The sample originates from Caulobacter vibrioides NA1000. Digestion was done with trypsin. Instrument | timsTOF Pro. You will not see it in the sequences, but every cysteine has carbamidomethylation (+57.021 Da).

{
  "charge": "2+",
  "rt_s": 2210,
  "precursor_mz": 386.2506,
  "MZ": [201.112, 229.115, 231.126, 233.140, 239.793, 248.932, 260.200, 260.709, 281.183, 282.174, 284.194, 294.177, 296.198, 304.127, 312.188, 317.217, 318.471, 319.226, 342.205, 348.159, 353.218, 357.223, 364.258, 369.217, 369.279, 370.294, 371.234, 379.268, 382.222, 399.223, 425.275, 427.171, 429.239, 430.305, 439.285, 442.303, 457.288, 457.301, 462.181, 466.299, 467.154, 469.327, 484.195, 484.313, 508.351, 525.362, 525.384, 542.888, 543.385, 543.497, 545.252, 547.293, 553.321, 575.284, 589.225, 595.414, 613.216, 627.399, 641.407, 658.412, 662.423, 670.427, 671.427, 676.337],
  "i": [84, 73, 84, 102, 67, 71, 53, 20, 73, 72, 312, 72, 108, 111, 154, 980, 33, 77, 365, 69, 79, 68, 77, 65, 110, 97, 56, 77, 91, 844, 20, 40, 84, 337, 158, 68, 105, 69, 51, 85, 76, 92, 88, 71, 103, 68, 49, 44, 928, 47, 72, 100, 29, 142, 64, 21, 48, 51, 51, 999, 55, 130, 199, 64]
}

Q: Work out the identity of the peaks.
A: 229.115 [b2]; 260.200 [y2]; 317.217 [y3]; 342.205 [b3]; 399.223 [DLIG internal]; 430.305 [y4]; 543.385 [y5]; 658.412 [y6]

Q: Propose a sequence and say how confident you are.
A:
1. LDLIGIK, probability 98%

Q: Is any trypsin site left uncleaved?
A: It has none.

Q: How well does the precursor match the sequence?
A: The computed m/z is 386.2524; the error is therefore -4.6 ppm.

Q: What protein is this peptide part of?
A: TonB-dependent maltose outer membrane transporter malA (malA, A0A0H3C8W8), residues 521 to 527.